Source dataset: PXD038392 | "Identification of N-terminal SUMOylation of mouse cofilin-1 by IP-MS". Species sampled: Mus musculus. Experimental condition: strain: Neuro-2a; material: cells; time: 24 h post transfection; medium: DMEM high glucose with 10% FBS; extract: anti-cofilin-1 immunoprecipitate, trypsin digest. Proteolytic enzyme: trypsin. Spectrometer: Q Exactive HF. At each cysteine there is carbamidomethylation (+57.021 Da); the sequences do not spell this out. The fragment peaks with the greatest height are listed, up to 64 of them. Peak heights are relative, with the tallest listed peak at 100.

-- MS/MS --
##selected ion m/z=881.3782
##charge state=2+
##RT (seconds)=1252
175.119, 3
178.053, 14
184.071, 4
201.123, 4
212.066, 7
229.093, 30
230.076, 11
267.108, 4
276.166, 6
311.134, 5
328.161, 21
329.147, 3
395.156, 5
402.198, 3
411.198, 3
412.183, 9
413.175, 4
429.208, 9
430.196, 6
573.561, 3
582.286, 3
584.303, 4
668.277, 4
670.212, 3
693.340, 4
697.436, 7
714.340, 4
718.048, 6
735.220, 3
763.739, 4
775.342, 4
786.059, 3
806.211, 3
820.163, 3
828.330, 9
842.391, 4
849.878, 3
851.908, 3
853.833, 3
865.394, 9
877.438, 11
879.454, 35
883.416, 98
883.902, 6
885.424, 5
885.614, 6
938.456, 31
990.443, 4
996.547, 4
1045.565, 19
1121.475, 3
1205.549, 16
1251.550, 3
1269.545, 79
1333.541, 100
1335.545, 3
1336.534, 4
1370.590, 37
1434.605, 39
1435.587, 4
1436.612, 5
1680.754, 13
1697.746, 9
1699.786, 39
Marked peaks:
y5 714.340
y8 1121.475
y10 1333.541
y11 1434.605
b2 229.093
b3 328.161
b4 429.208
y10-CH4SO 1269.545
y11-CH4SO 1370.590
b2-NH3 212.066
b3-NH3 311.134
b4-H2O 411.198
b4-NH3 412.183
ID: NNVTPDM(ox)MEEM(ox)YKK (45%); NNVTPDMM(ox)EEM(ox)YKK (40%); NNVTPDM(ox)M(ox)EEMYKK (5%)
These differ only in where the modification sits.
Protein: Large ribosomal subunit protein uL18 (Rpl5, P47962)
Residues: 229-242
Protein's organism: Mus musculus